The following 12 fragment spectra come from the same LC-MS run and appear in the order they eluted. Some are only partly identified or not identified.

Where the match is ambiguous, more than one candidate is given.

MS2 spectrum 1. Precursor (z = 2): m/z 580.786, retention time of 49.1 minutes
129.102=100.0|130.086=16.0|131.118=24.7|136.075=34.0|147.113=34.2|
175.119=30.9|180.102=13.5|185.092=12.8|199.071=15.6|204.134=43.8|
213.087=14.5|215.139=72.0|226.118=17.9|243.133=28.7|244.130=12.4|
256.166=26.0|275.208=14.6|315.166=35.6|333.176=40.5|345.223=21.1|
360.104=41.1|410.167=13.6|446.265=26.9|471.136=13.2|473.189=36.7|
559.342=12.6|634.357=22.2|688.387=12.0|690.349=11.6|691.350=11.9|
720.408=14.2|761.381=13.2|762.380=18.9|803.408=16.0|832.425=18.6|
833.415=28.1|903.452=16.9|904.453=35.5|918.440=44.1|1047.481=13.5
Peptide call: LQ(deam)DDELIEGK, probability 0.99
Theoretical neutral mass: 1159.5608 Da | Source protein: 5-methyltetrahydropteroyltriglutamate-homocysteine methyltransferase (metE, Q1LD42)
Peaks accounted for:
129.102=100.0 = y1-18|130.086=16.0 = y1-17|131.118=24.7 = ?|136.075=34.0 = ?|147.113=34.2 = y1|
175.119=30.9 = ?|180.102=13.5 = ?|185.092=12.8 = ?|199.071=15.6 = ?|204.134=43.8 = y2|
213.087=14.5 = ?|215.139=72.0 = a2|226.118=17.9 = ?|243.133=28.7 = b2|244.130=12.4 = ?|
256.166=26.0 = ?|275.208=14.6 = ?|315.166=35.6 = y3-18|333.176=40.5 = y3|345.223=21.1 = ?|
360.104=41.1 = internal-Q(deam)DD|410.167=13.6 = ?|446.265=26.9 = y4|471.136=13.2 = ?|473.189=36.7 = b4|
559.342=12.6 = y5|634.357=22.2 = ?|688.387=12.0 = y6|690.349=11.6 = ?|691.350=11.9 = ?|
720.408=14.2 = ?|761.381=13.2 = ?|762.380=18.9 = ?|803.408=16.0 = y7|832.425=18.6 = ?|
833.415=28.1 = ?|903.452=16.9 = ?|904.453=35.5 = ?|918.440=44.1 = y8|1047.481=13.5 = y9

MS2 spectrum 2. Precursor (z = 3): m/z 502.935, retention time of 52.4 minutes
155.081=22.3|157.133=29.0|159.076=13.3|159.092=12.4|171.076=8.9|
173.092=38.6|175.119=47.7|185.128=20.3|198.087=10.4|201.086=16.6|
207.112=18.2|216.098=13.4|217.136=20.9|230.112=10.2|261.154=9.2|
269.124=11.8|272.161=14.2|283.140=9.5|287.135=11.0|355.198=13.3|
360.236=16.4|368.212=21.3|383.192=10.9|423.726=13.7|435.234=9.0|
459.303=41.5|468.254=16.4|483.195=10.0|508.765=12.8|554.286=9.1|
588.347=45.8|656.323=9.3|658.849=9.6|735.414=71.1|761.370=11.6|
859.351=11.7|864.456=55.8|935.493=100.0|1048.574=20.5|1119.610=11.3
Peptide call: ATQSAIAEFEVK(cam)R, probability 0.90
Theoretical neutral mass: 1505.7838 Da | Source protein: Large ribosomal subunit protein bL9 (rplI, Q1LLX1)
Peaks accounted for:
155.081=22.3 = b2-18|157.133=29.0 = internal-AI-28|159.076=13.3 = internal-SA|159.092=12.4 = ?|171.076=8.9 = ?|
173.092=38.6 = b2|175.119=47.7 = y1|185.128=20.3 = internal-AI|198.087=10.4 = internal-QS-18|201.086=16.6 = internal-AE|
207.112=18.2 = ?|216.098=13.4 = internal-QS|217.136=20.9 = ?|230.112=10.2 = internal-TQ|261.154=9.2 = ?|
269.124=11.8 = internal-QSA-18|272.161=14.2 = internal-SAI|283.140=9.5 = b3-18|287.135=11.0 = internal-QSA|355.198=13.3 = ?|
360.236=16.4 = y2|368.212=21.3 = y5^2|383.192=10.9 = ?|423.726=13.7 = y6-18^2|435.234=9.0 = ?|
459.303=41.5 = y3|468.254=16.4 = y7^2|483.195=10.0 = ?|508.765=12.8 = ?|554.286=9.1 = ?|
588.347=45.8 = y4|656.323=9.3 = ?|658.849=9.6 = y11-18^2|735.414=71.1 = y5|761.370=11.6 = ?|
859.351=11.7 = ?|864.456=55.8 = y6|935.493=100.0 = y7|1048.574=20.5 = y8|1119.610=11.3 = y9

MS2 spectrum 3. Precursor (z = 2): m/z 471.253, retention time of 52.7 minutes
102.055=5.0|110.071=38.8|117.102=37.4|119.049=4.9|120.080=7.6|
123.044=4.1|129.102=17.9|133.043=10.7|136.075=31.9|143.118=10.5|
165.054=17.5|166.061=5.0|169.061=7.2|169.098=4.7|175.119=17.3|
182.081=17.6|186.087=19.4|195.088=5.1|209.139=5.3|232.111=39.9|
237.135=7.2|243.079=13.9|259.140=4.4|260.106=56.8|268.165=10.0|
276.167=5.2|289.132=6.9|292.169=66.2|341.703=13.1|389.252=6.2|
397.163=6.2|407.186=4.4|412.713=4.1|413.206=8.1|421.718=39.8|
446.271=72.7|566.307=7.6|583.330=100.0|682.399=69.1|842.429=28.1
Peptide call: VC(cam)VHGLTR, probability 0.99
Theoretical neutral mass: 940.4913 Da | Source protein: Hydrolase, alpha/beta fold family (Rmet_1157, Q1LP83)
Peaks accounted for:
102.055=5.0 = ?|110.071=38.8 = imm H|117.102=37.4 = ?|119.049=4.9 = ?|120.080=7.6 = ?|
123.044=4.1 = ?|129.102=17.9 = ?|133.043=10.7 = imm C(cam)|136.075=31.9 = ?|143.118=10.5 = ?|
165.054=17.5 = ?|166.061=5.0 = ?|169.061=7.2 = ?|169.098=4.7 = ?|175.119=17.3 = y1|
182.081=17.6 = ?|186.087=19.4 = ?|195.088=5.1 = internal-HG|209.139=5.3 = internal-VH-28|232.111=39.9 = a2|
237.135=7.2 = internal-VH|243.079=13.9 = ?|259.140=4.4 = y2-17|260.106=56.8 = b2|268.165=10.0 = ?|
276.167=5.2 = y2|289.132=6.9 = ?|292.169=66.2 = y5^2|341.703=13.1 = y6^2|389.252=6.2 = y3|
397.163=6.2 = internal-C(cam)VH|407.186=4.4 = ?|412.713=4.1 = y7-18^2|413.206=8.1 = y7-17^2|421.718=39.8 = y7^2|
446.271=72.7 = y4|566.307=7.6 = y5-17|583.330=100.0 = y5|682.399=69.1 = y6|842.429=28.1 = y7

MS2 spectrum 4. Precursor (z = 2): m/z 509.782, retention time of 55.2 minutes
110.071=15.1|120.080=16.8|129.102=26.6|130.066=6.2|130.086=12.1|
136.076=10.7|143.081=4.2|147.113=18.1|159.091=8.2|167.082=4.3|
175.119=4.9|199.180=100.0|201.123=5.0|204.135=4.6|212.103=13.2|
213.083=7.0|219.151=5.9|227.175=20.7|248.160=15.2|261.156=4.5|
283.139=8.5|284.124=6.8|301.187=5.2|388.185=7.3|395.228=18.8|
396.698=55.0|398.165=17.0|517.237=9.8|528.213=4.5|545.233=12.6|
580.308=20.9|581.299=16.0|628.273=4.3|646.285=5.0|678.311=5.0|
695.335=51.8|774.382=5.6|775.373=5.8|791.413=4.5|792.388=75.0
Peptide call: ILPN(deam)ANFTK, probability 0.50; or ILPNAN(deam)FTK, probability 0.45
Positional isomers that this scan does not fully resolve.
Source protein: ABC-type transporter, auxilary periplasmic component involved in toluene tolerance (ttg2D, Q1LI99)
Peaks accounted for under the best match:
110.071=15.1 = ?|120.080=16.8 = imm F|129.102=26.6 = y1-18|130.066=6.2 = ?|130.086=12.1 = y1-17|
136.076=10.7 = ?|143.081=4.2 = ?|147.113=18.1 = y1|159.091=8.2 = ?|167.082=4.3 = ?|
175.119=4.9 = ?|199.180=100.0 = a2|201.123=5.0 = ?|204.135=4.6 = ?|212.103=13.2 = ?|
213.083=7.0 = ?|219.151=5.9 = ?|227.175=20.7 = b2|248.160=15.2 = y2|261.156=4.5 = ?|
283.139=8.5 = ?|284.124=6.8 = internal-PN(deam)A|301.187=5.2 = ?|388.185=7.3 = y7-17^2|395.228=18.8 = y3|
396.698=55.0 = y7^2|398.165=17.0 = internal-PN(deam)AN|517.237=9.8 = ?|528.213=4.5 = ?|545.233=12.6 = internal-PN(deam)ANF|
580.308=20.9 = y5|581.299=16.0 = ?|628.273=4.3 = ?|646.285=5.0 = internal-PN(deam)ANFT|678.311=5.0 = y6-17|
695.335=51.8 = y6|774.382=5.6 = y7-18|775.373=5.8 = ?|791.413=4.5 = ?|792.388=75.0 = y7

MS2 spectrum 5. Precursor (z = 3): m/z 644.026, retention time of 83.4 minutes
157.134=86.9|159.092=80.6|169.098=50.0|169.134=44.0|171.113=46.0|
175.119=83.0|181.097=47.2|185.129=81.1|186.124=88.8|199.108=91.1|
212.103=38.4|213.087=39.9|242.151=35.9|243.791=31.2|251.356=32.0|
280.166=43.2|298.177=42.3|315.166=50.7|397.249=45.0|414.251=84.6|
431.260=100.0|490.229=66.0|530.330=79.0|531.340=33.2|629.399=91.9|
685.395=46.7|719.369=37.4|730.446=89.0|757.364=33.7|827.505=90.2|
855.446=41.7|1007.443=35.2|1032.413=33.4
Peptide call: IADAYK(cam)IDGVPTVVVQGK, probability 0.20; or (cam)-IADAYKIDGVPTVVVQGK, probability 0.20; or another sequence or form, probability 0.60
Positional isomers that this scan does not fully resolve.
Peaks accounted for under the best match:
157.134=86.9 = a2|159.092=80.6 = ?|169.098=50.0 = ?|169.134=44.0 = ?|171.113=46.0 = internal-PT-28|
175.119=83.0 = ?|181.097=47.2 = internal-PT-18|185.129=81.1 = b2|186.124=88.8 = y2-18|199.108=91.1 = internal-PT|
212.103=38.4 = ?|213.087=39.9 = ?|242.151=35.9 = ?|243.791=31.2 = ?|251.356=32.0 = ?|
280.166=43.2 = internal-VPT-18|298.177=42.3 = internal-VPT|315.166=50.7 = y3-17|397.249=45.0 = ?|414.251=84.6 = y8^2|
431.260=100.0 = y4|490.229=66.0 = ?|530.330=79.0 = y5|531.340=33.2 = ?|629.399=91.9 = y6|
685.395=46.7 = ?|719.369=37.4 = b6|730.446=89.0 = y7|757.364=33.7 = ?|827.505=90.2 = y8|
855.446=41.7 = b16-17^2|1007.443=35.2 = ?|1032.413=33.4 = ?

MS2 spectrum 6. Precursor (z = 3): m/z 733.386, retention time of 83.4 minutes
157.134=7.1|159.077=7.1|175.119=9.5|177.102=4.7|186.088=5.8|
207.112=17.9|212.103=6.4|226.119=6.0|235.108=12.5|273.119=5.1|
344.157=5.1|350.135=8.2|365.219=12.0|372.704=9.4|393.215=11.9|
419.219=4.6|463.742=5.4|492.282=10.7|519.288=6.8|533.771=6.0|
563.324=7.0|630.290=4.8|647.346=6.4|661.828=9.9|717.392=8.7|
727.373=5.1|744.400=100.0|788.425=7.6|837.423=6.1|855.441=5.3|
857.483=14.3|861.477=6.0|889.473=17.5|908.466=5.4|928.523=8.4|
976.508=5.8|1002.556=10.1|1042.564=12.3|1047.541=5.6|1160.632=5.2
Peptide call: QPAIVAMSGAASANAIPQTATAR at M+1, probability 0.90
Theoretical neutral mass: 2196.1321 Da | Source protein: Peptidase M20 dimerisation domain-containing protein (Rmet_4890, Q1LDM4)
Peaks accounted for:
157.134=7.1 = ?|159.077=7.1 = internal-AS|175.119=9.5 = y1|177.102=4.7 = ?|186.088=5.8 = internal-AN|
207.112=17.9 = ?|212.103=6.4 = ?|226.119=6.0 = b2|235.108=12.5 = ?|273.119=5.1 = internal-SAN|
344.157=5.1 = internal-ASAN|350.135=8.2 = ?|365.219=12.0 = ?|372.704=9.4 = y7^2|393.215=11.9 = b4-17|
419.219=4.6 = ?|463.742=5.4 = ?|492.282=10.7 = b5-17|519.288=6.8 = y5|533.771=6.0 = ?|
563.324=7.0 = b6-17|630.290=4.8 = ?|647.346=6.4 = y6|661.828=9.9 = ?|717.392=8.7 = ?|
727.373=5.1 = prec-17^3|744.400=100.0 = y7|788.425=7.6 = ?|837.423=6.1 = b9-18|855.441=5.3 = b9|
857.483=14.3 = y8|861.477=6.0 = ?|889.473=17.5 = ?|908.466=5.4 = b10-18|928.523=8.4 = y9|
976.508=5.8 = ?|1002.556=10.1 = ?|1042.564=12.3 = y10|1047.541=5.6 = ?|1160.632=5.2 = ?

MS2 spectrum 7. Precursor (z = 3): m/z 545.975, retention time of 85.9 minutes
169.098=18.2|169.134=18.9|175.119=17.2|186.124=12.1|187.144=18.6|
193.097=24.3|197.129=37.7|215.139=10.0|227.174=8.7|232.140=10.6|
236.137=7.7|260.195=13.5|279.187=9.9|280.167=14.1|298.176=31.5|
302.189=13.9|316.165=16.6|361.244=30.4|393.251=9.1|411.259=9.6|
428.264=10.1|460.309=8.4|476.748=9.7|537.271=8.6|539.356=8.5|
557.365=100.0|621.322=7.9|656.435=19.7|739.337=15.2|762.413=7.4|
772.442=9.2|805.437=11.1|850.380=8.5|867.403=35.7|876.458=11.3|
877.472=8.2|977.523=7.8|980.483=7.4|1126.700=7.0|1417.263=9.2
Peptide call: AGYFK(cam)DQIVPVTLK, probability 0.40; or (cam)-AGYFKDQIVPVTLK, probability 0.30; or another sequence or form, probability 0.30
Positional isomers that this scan does not fully resolve.
Peaks accounted for under the best match:
169.098=18.2 = ?|169.134=18.9 = ?|175.119=17.2 = ?|186.124=12.1 = ?|187.144=18.6 = ?|
193.097=24.3 = ?|197.129=37.7 = ?|215.139=10.0 = ?|227.174=8.7 = ?|232.140=10.6 = ?|
236.137=7.7 = ?|260.195=13.5 = y2|279.187=9.9 = y5^2|280.167=14.1 = internal-PVT-18|298.176=31.5 = internal-PVT|
302.189=13.9 = ?|316.165=16.6 = ?|361.244=30.4 = y3|393.251=9.1 = ?|411.259=9.6 = internal-PVTL|
428.264=10.1 = ?|460.309=8.4 = y4|476.748=9.7 = ?|537.271=8.6 = ?|539.356=8.5 = y5-18|
557.365=100.0 = y5|621.322=7.9 = ?|656.435=19.7 = y6|739.337=15.2 = b6|762.413=7.4 = ?|
772.442=9.2 = ?|805.437=11.1 = ?|850.380=8.5 = b7-17|867.403=35.7 = b7|876.458=11.3 = ?|
877.472=8.2 = ?|977.523=7.8 = ?|980.483=7.4 = b8|1126.700=7.0 = ?|1417.263=9.2 = ?

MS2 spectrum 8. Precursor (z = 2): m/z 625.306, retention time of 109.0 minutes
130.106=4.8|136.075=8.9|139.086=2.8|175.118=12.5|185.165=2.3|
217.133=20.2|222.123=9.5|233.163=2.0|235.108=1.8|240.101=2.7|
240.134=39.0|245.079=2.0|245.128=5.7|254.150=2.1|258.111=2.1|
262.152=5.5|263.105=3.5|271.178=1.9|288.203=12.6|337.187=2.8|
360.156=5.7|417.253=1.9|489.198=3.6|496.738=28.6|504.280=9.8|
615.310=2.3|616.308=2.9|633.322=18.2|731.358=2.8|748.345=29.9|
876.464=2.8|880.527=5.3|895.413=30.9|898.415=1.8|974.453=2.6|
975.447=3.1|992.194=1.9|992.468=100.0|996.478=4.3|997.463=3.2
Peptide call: EKPFDESELR, probability 0.99
Theoretical neutral mass: 1248.5986 Da | Source protein: Two component transcriptional regulator, LuxR family (Rmet_1194, Q1LP46)
Peaks accounted for:
130.106=4.8 = ?|136.075=8.9 = ?|139.086=2.8 = ?|175.118=12.5 = y1|185.165=2.3 = ?|
217.133=20.2 = internal-PF-28|222.123=9.5 = ?|233.163=2.0 = ?|235.108=1.8 = ?|240.101=2.7 = ?|
240.134=39.0 = b2-18|245.079=2.0 = ?|245.128=5.7 = internal-PF|254.150=2.1 = ?|258.111=2.1 = ?|
262.152=5.5 = ?|263.105=3.5 = ?|271.178=1.9 = y2-17|288.203=12.6 = y2|337.187=2.8 = b3-18|
360.156=5.7 = internal-PFD|417.253=1.9 = y3|489.198=3.6 = internal-PFDE|496.738=28.6 = y8^2|504.280=9.8 = y4|
615.310=2.3 = y5-18|616.308=2.9 = prec-18^2|633.322=18.2 = y5|731.358=2.8 = ?|748.345=29.9 = y6|
876.464=2.8 = ?|880.527=5.3 = ?|895.413=30.9 = y7|898.415=1.8 = ?|974.453=2.6 = y8-18|
975.447=3.1 = y8-17|992.194=1.9 = ?|992.468=100.0 = y8|996.478=4.3 = ?|997.463=3.2 = ?

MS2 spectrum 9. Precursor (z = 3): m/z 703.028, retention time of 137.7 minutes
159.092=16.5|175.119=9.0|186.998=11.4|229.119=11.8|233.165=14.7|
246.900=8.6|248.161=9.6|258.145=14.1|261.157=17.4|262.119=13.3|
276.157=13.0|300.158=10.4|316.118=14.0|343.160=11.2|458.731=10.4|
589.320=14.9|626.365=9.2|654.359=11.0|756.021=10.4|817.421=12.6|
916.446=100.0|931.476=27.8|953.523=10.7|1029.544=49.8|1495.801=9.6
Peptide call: TGERPIFDLFNIDAEIEK, probability 0.90
Theoretical neutral mass: 2106.0633 Da | Source protein: Ribonuclease G (rng, Q1LQB2)
Peaks accounted for:
159.092=16.5 = ?|175.119=9.0 = ?|186.998=11.4 = ?|229.119=11.8 = internal-DL|233.165=14.7 = ?|
246.900=8.6 = ?|248.161=9.6 = ?|258.145=14.1 = y2-18|261.157=17.4 = ?|262.119=13.3 = internal-FN|
276.157=13.0 = y2|300.158=10.4 = internal-IDA|316.118=14.0 = ?|343.160=11.2 = internal-NID|458.731=10.4 = b8^2|
589.320=14.9 = y5|626.365=9.2 = a6|654.359=11.0 = b6|756.021=10.4 = ?|817.421=12.6 = y7|
916.446=100.0 = b8|931.476=27.8 = y8|953.523=10.7 = ?|1029.544=49.8 = b9|1495.801=9.6 = ?

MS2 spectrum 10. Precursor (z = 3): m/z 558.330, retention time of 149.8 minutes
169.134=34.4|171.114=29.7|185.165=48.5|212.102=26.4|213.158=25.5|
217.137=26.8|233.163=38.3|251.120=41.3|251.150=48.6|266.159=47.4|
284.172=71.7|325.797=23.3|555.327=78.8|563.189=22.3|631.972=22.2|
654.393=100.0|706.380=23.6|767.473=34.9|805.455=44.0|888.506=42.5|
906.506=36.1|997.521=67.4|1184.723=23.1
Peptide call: VLVHLENTIVSAIHK, probability 0.90
Theoretical neutral mass: 1671.9672 Da | Source protein: Histone-like DNA-binding protein (Rmet_5558, Q1LBQ9)
Peaks accounted for:
169.134=34.4 = ?|171.114=29.7 = ?|185.165=48.5 = a2|212.102=26.4 = ?|213.158=25.5 = b2|
217.137=26.8 = ?|233.163=38.3 = ?|251.120=41.3 = ?|251.150=48.6 = internal-HL|266.159=47.4 = y2-18|
284.172=71.7 = y2|325.797=23.3 = ?|555.327=78.8 = y5|563.189=22.3 = ?|631.972=22.2 = ?|
654.393=100.0 = y6|706.380=23.6 = ?|767.473=34.9 = y7|805.455=44.0 = b7|888.506=42.5 = b8-18|
906.506=36.1 = b8|997.521=67.4 = ?|1184.723=23.1 = ?

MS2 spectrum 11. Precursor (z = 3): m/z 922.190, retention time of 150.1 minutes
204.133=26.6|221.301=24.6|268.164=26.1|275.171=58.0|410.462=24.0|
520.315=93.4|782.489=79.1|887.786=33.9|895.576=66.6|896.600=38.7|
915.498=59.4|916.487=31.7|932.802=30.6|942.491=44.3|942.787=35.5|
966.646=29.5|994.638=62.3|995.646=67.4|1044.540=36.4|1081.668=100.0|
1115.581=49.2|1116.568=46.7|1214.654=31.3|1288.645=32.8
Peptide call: RVVVTGLGLVSPVGNTVAEGWANLVAGK at M+1, probability 0.90
Theoretical neutral mass: 2762.5443 Da | Source protein: 3-oxoacyl-[acyl-carrier-protein] synthase 2 (fabF, Q1LKM3)
Peaks accounted for:
204.133=26.6 = y2|221.301=24.6 = ?|268.164=26.1 = ?|275.171=58.0 = y3|410.462=24.0 = ?|
520.315=93.4 = ?|782.489=79.1 = b8|887.786=33.9 = ?|895.576=66.6 = b9|896.600=38.7 = ?|
915.498=59.4 = y9|916.487=31.7 = ?|932.802=30.6 = ?|942.491=44.3 = ?|942.787=35.5 = ?|
966.646=29.5 = a10|994.638=62.3 = b10|995.646=67.4 = b10 M+1|1044.540=36.4 = y10|1081.668=100.0 = b11|
1115.581=49.2 = y11|1116.568=46.7 = ?|1214.654=31.3 = y12|1288.645=32.8 = ?

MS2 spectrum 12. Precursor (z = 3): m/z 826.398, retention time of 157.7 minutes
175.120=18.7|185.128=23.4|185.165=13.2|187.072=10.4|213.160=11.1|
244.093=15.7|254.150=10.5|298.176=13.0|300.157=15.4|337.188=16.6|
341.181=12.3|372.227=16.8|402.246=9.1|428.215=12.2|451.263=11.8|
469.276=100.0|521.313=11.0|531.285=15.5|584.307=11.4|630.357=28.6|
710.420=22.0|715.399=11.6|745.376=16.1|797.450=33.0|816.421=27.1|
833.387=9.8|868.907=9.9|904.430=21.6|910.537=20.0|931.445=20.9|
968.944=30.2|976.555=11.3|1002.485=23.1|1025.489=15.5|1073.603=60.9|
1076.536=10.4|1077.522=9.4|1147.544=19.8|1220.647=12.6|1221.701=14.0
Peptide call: ALDQLEAAIEAAADAADADVEINR plus a sodium ion in place of a proton (+21.982 Da), site not determined, probability 0.90
Source protein: Iron-sulfur cluster assembly protein CyaY (cyaY, Q1LI79)
Peaks accounted for:
175.120=18.7 = y1|185.128=23.4 = b2|185.165=13.2 = ?|187.072=10.4 = internal-AD|213.160=11.1 = ?|
244.093=15.7 = internal-DQ|254.150=10.5 = ?|298.176=13.0 = ?|300.157=15.4 = b3|337.188=16.6 = ?|
341.181=12.3 = ?|372.227=16.8 = ?|402.246=9.1 = y3|428.215=12.2 = b4|451.263=11.8 = ?|
469.276=100.0 = ?|521.313=11.0 = ?|531.285=15.5 = y4|584.307=11.4 = ?|630.357=28.6 = y5|
710.420=22.0 = ?|715.399=11.6 = ?|745.376=16.1 = y6|797.450=33.0 = ?|816.421=27.1 = y7|
833.387=9.8 = y16^2|868.907=9.9 = y17^2|904.430=21.6 = y18^2|910.537=20.0 = ?|931.445=20.9 = y8|
968.944=30.2 = y19^2|976.555=11.3 = ?|1002.485=23.1 = y9|1025.489=15.5 = y20^2|1073.603=60.9 = ?|
1076.536=10.4 = b10|1077.522=9.4 = ?|1147.544=19.8 = b11|1220.647=12.6 = ?|1221.701=14.0 = ?

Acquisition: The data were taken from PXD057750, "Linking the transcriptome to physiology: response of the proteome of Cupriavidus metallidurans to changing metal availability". Organism(s): Cupriavidus metallidurans CH34. Sample conditions: medium: Tris-buffered mineral salt medium with sodium gluconate. The protein sample was treated with trypsin for digestion. Spectra were recorded on Orbitrap Exploris 480 using HCD fragmentation.